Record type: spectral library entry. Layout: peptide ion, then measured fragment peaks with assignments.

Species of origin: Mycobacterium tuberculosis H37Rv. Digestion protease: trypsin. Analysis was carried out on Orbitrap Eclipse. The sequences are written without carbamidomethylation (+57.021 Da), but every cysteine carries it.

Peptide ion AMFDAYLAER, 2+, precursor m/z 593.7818
m/z=112.075 int=5 / m/z=119.040 int=7 /
m/z=119.049 int=95 / m/z=120.073 int=5 /
m/z=120.081 int=40 annotation=imm F / m/z=127.077 int=6 /
m/z=127.086 int=59 / m/z=129.102 int=13 /
m/z=136.076 int=16 annotation=imm Y / m/z=147.113 int=7 /
m/z=157.132 int=6 annotation=internal LA-CO / m/z=175.090 int=40 annotation=a2 /
m/z=175.119 int=21 annotation=y1 / m/z=181.659 int=17 /
m/z=185.128 int=7 annotation=internal LA / m/z=187.107 int=5 /
m/z=199.106 int=5 / m/z=201.123 int=7 /
m/z=203.085 int=19 annotation=b2 / m/z=221.084 int=12 /
m/z=223.146 int=6 / m/z=226.119 int=7 /
m/z=229.118 int=5 / m/z=235.108 int=8 annotation=internal AY /
m/z=263.104 int=12 annotation=internal FD / m/z=263.140 int=9 /
m/z=281.051 int=9 / m/z=285.011 int=15 /
m/z=334.142 int=7 annotation=internal FDA / m/z=339.043 int=6 /
m/z=340.044 int=17 / m/z=342.203 int=5 /
m/z=355.070 int=53 / m/z=358.173 int=6 annotation=y3-NH3 /
m/z=375.201 int=13 annotation=y3 / m/z=426.968 int=6 /
m/z=427.977 int=8 / m/z=439.958 int=9 /
m/z=450.764 int=5 / m/z=458.090 int=5 /
m/z=459.234 int=6 / m/z=476.940 int=11 /
m/z=485.092 int=5 / m/z=488.284 int=27 annotation=y4 /
m/z=490.264 int=5 / m/z=491.264 int=7 /
m/z=522.056 int=10 / m/z=530.007 int=37 /
m/z=579.315 int=8 / m/z=651.348 int=37 annotation=y5 /
m/z=678.387 int=7 / m/z=688.399 int=7 /
m/z=722.387 int=70 annotation=y6 / m/z=803.431 int=5 /
m/z=837.412 int=74 annotation=y7 / m/z=851.446 int=7 /
m/z=901.512 int=6 / m/z=922.493 int=7 /
m/z=945.486 int=5 / m/z=966.457 int=7 annotation=y8-H2O /
m/z=984.479 int=100 annotation=y8 / m/z=1002.517 int=6 /
m/z=1068.000 int=10 / m/z=1175.624 int=12
How sure: 99%

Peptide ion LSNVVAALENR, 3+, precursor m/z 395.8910
m/z=119.049 int=18 / m/z=120.081 int=38 /
m/z=123.080 int=35 / m/z=128.906 int=10 /
m/z=133.064 int=12 / m/z=135.985 int=14 /
m/z=136.077 int=18 / m/z=143.357 int=10 /
m/z=153.055 int=13 / m/z=157.133 int=19 /
m/z=158.092 int=20 annotation=y1-NH3 / m/z=173.129 int=18 annotation=a2 /
m/z=175.119 int=56 annotation=y1 / m/z=181.655 int=41 /
m/z=183.113 int=14 annotation=b2-H2O / m/z=186.124 int=33 /
m/z=201.124 int=17 annotation=b2 / m/z=202.082 int=29 annotation=internal SN /
m/z=203.107 int=74 / m/z=214.116 int=14 /
m/z=221.961 int=47 / m/z=231.783 int=12 /
m/z=242.048 int=18 / m/z=244.423 int=14 /
m/z=256.053 int=22 / m/z=272.135 int=31 annotation=y2-NH3 /
m/z=278.025 int=26 / m/z=283.165 int=18 /
m/z=288.208 int=17 / m/z=289.162 int=75 annotation=y2 /
m/z=294.259 int=14 / m/z=297.158 int=23 annotation=b3-H2O /
m/z=301.148 int=30 / m/z=315.167 int=38 annotation=b3 /
m/z=321.732 int=15 / m/z=323.135 int=23 /
m/z=350.091 int=16 / m/z=378.101 int=16 /
m/z=386.240 int=49 annotation=a4 / m/z=414.237 int=36 annotation=b4 /
m/z=418.206 int=100 annotation=y3 / m/z=500.357 int=43 /
m/z=531.292 int=74 annotation=y4 / m/z=602.328 int=63 annotation=y5 /
m/z=673.364 int=78 annotation=y6 / m/z=772.407 int=20 /
m/z=1074.846 int=18
How sure: 99%

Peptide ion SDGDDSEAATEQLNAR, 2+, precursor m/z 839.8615
m/z=157.060 int=6 / m/z=174.046 int=4 /
m/z=175.073 int=11 annotation=a2 / m/z=175.119 int=14 annotation=y1 /
m/z=181.655 int=9 / m/z=192.014 int=5 /
m/z=199.070 int=7 / m/z=203.066 int=21 annotation=b2 /
m/z=210.025 int=18 / m/z=246.156 int=12 annotation=y2 /
m/z=260.089 int=7 annotation=b3 / m/z=288.082 int=8 annotation=internal DGD /
m/z=296.184 int=8 / m/z=298.266 int=5 /
m/z=343.173 int=8 annotation=y3-NH3 / m/z=357.103 int=8 annotation=b4-H2O /
m/z=360.198 int=12 annotation=y3 / m/z=375.117 int=16 annotation=b4 /
m/z=395.880 int=7 / m/z=413.872 int=5 /
m/z=472.132 int=12 annotation=b5-H2O / m/z=473.286 int=17 annotation=y4 /
m/z=490.143 int=11 annotation=b5 / m/z=559.166 int=6 annotation=b6-H2O /
m/z=593.270 int=6 / m/z=601.342 int=27 annotation=y5 /
m/z=667.263 int=8 / m/z=670.212 int=8 /
m/z=688.207 int=7 annotation=b7-H2O / m/z=730.385 int=27 annotation=y6 /
m/z=814.413 int=7 annotation=y7-NH3 / m/z=831.433 int=71 annotation=y7 /
m/z=902.469 int=91 annotation=y8 / m/z=973.509 int=100 annotation=y9 /
m/z=1102.546 int=42 annotation=y10 / m/z=1189.581 int=41 annotation=y11 /
m/z=1304.605 int=15 annotation=y12
How sure: 99%

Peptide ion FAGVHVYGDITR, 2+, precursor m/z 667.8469
m/z=110.071 int=19 annotation=imm H / m/z=120.081 int=23 annotation=imm F /
m/z=129.102 int=26 / m/z=136.076 int=16 annotation=imm Y /
m/z=147.113 int=12 / m/z=149.044 int=10 /
m/z=175.119 int=30 annotation=y1 / m/z=181.657 int=30 /
m/z=191.119 int=12 annotation=a2 / m/z=192.015 int=14 /
m/z=199.180 int=67 / m/z=212.102 int=10 /
m/z=213.088 int=10 / m/z=219.113 int=8 annotation=b2 /
m/z=227.175 int=12 / m/z=236.005 int=13 /
m/z=237.134 int=18 / m/z=238.020 int=32 /
m/z=262.086 int=17 / m/z=276.135 int=27 annotation=b3 /
m/z=341.017 int=28 / m/z=342.019 int=28 /
m/z=347.208 int=14 / m/z=355.073 int=16 /
m/z=356.072 int=21 / m/z=359.029 int=48 /
m/z=389.252 int=20 annotation=y3 / m/z=429.028 int=32 /
m/z=429.088 int=13 / m/z=430.088 int=14 /
m/z=435.262 int=9 / m/z=480.751 int=65 annotation=y8 2+ /
m/z=484.267 int=16 annotation=a5 / m/z=512.263 int=19 annotation=b5 /
m/z=558.792 int=13 annotation=y10 2+ / m/z=561.297 int=11 annotation=y5 /
m/z=562.261 int=11 / m/z=594.315 int=17 annotation=y11 2+ /
m/z=605.796 int=9 / m/z=606.295 int=15 /
m/z=611.331 int=20 annotation=b6 / m/z=639.305 int=9 /
m/z=650.310 int=10 / m/z=658.331 int=9 /
m/z=658.837 int=25 annotation=prec-H2O 2+ / m/z=688.371 int=10 /
m/z=702.378 int=13 / m/z=724.362 int=75 annotation=y6 /
m/z=730.380 int=9 / m/z=759.390 int=48 /
m/z=774.408 int=10 / m/z=783.398 int=8 /
m/z=784.669 int=9 / m/z=819.399 int=9 /
m/z=823.431 int=70 annotation=y7 / m/z=906.455 int=22 /
m/z=959.521 int=14 / m/z=960.494 int=63 annotation=y8 /
m/z=994.484 int=39 / m/z=1021.488 int=11 /
m/z=1108.516 int=100 / m/z=1116.573 int=15 annotation=y10 /
m/z=1123.544 int=11 / m/z=1221.595 int=9
How sure: 99%